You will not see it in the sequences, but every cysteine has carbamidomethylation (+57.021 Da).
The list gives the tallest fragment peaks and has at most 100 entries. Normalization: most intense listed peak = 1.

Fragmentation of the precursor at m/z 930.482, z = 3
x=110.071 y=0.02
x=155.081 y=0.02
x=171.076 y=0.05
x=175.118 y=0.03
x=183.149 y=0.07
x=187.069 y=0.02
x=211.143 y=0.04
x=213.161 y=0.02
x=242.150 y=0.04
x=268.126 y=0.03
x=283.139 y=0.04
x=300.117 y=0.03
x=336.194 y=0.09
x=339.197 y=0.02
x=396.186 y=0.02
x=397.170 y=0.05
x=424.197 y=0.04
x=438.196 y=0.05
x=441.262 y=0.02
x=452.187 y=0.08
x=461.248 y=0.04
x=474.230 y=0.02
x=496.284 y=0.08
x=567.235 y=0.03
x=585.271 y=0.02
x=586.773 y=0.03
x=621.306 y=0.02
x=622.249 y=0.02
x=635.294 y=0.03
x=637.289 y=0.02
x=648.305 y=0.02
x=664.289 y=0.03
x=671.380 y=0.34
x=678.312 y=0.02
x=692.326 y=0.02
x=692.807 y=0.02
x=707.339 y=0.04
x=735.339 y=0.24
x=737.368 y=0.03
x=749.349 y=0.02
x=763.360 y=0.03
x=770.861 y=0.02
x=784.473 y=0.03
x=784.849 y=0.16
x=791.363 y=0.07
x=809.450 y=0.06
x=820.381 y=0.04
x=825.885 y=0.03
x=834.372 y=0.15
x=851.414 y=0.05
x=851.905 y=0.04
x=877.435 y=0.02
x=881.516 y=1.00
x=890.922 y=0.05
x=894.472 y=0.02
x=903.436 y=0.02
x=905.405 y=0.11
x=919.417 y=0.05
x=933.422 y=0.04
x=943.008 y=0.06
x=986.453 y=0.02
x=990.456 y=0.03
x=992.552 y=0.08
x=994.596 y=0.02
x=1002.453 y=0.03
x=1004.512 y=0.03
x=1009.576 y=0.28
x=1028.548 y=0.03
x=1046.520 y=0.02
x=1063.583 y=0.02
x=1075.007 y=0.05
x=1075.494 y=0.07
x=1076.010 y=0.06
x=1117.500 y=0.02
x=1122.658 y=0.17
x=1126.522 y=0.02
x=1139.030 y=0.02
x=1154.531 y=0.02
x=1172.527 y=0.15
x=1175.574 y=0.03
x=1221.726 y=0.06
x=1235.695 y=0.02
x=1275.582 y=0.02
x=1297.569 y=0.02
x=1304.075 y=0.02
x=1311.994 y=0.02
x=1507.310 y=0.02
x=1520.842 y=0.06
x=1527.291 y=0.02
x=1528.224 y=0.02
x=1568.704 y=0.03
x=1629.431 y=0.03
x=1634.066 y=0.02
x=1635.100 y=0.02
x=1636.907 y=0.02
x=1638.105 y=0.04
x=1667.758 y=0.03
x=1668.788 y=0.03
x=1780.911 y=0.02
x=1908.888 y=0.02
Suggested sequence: GEAGHP[Oxidation]GLP[Oxidation]GPP[Oxidation]GPP[Oxidation]GEVIQPLPIQASR, toss-up
Measured neutral mass: 2788.424 Da
Peak assignments: {"imm. H": 110.071, "internal GP": 155.081, "internal P[Oxidation]G": 171.076, "y1": 175.118, "internal PL-CO": 183.149, "b2": 187.069, "internal PL": 211.143, "internal VI": 213.161, "internal IQ": 242.150, "internal P[Oxidation]GP": 268.126, "internal P[Oxidation]GE": 300.117, "y6++": 336.194, "internal PP[Oxidation]GE": 397.170, "internal P[Oxidation]GPP[Oxidation]G": 438.196, "y8++": 441.262, "b5": 452.187, "y4": 461.248, "y9-H2O++": 496.284, "internal P[Oxidation]GPP[Oxidation]GE": 567.235, "b13++": 586.773, "b7": 622.249, "b14++": 635.294, "y6": 671.380, "a8": 707.339, "b8": 735.339, "y7": 784.473, "b17++": 784.849, "y15++": 809.450, "b18++": 834.372, "y8": 881.516, "b19++": 890.922, "y17++": 894.472, "b10": 905.405, "y18++": 943.008, "y9-NH3": 992.552, "b11": 1002.453, "y9": 1009.576, "y10": 1122.658, "b13-H2O": 1154.531, "b13": 1172.527, "y11": 1221.726, "y14": 1520.842, "b17": 1568.704, "b18": 1667.758, "b20": 1908.888}

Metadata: Protease used: trypsin. Measured on LTQ Orbitrap Velos.